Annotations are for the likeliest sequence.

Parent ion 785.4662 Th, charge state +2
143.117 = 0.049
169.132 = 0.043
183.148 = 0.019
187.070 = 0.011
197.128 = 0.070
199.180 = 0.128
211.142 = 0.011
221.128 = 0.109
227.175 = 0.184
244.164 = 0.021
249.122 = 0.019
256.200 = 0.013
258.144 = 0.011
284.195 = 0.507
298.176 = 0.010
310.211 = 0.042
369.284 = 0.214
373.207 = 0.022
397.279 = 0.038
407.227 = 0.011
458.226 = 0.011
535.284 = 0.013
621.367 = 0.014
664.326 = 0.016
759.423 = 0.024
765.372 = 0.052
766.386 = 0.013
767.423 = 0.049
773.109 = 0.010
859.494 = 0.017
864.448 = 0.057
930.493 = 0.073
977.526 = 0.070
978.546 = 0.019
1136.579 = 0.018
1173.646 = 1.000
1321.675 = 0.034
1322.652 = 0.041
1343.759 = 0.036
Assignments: 169.132 int(PV-CO), 183.148 int(IP-CO), 197.128 int(PV), 199.180 a2+, 211.142 int(IP), 227.175 b2+, 244.164 y2+, 256.200 a3+, 284.195 b3+, 310.211 int(IPV), 369.284 a4+, 397.279 b4+, 407.227 y3+, 535.284 y4+, 664.326 y5+, 765.372 y6+, 864.448 y7+, 977.526 y8+, 1173.646 y10+, 1343.759 y12+
Top candidate: ILGIPVIVTEQYPK, probability 99%
Elemental formula: C75H124N16O20
Precursor error: +0.0 ppm
Explained intensity: 82%
Bond coverage: 10 of 13
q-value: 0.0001
Protein match: Isochorismatase domain-containing protein 1 (ISOC1, Q96CN7)
Protein positions: 149-162
Organism: Homo sapiens
Neutral mass: 1568.918 Da
Order not shown by the fragments: P5-V6, P13-K14

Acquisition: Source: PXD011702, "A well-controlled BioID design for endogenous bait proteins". The sample is from Homo sapiens. Conditions of this sample: strain: HCT116; material: cells; treatment: doxorubicin and biotin; dose: doxorubicin 1 µM; biotin 50 µM; time: 24 h; medium: McCoy's 5A with dialyzed FBS; extract: streptavidin enrichment of biotinylated proteins. Protease: trypsin. Acquisition was done on Q Exactive. Charge deconvolution was applied to those fragments whose charge was readable.